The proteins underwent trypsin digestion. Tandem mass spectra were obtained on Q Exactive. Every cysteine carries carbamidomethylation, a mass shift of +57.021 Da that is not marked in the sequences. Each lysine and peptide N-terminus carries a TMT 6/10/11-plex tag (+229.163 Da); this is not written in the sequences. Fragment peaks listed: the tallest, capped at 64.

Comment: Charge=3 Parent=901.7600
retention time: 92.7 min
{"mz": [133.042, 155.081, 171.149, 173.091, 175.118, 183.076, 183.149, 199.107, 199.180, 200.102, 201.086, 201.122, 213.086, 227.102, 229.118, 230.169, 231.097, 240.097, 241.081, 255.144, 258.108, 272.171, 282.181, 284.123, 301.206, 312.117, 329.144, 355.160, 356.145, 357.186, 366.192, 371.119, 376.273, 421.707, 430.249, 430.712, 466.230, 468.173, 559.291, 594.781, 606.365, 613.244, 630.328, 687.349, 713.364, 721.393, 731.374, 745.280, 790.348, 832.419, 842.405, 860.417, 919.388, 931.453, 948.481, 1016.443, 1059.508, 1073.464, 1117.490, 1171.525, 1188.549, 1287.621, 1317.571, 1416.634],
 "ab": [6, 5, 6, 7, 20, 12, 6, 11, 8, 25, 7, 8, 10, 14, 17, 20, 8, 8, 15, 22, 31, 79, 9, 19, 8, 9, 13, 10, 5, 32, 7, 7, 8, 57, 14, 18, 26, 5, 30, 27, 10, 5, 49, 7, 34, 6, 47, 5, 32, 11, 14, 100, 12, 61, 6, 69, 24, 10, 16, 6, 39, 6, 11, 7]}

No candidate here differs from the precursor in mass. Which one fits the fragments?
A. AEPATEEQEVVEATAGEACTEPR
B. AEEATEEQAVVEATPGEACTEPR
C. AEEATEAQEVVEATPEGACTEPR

The answer is AEEATEAQEVVEATPEGACTEPR, option C. Tally of matched b and y ions: 5 for A, 15 for B and 18 for C.

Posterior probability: 99%
Ion assignments:
133.042,imm. C(cam)
155.081,int AT-18
173.091,int AT
175.118,y1
183.076,int EA-18
199.107,int TP
200.102,int AQ
201.086,int EA
201.122,int EV-28
213.086,int TE-18
227.102,int PE
229.118,int EV
230.169,tag ion
231.097,int TE
240.097,int QE-18
255.144,y2-17
258.108,int QE
272.171,y2
284.123,int PEG
301.206,b1
329.144,int EAQ
355.160,int PEGA
430.249,b2
559.291,b3
630.328,b4
713.364,b5-18
731.374,b5
790.348,y7
832.419,a6
842.405,b6-18
860.417,b6
919.388,y8
931.453,b7
1016.443,y9
1059.508,b8
1117.490,y10
1171.525,b9-17
1188.549,b9
1287.621,b10
1317.571,y12
1416.634,y13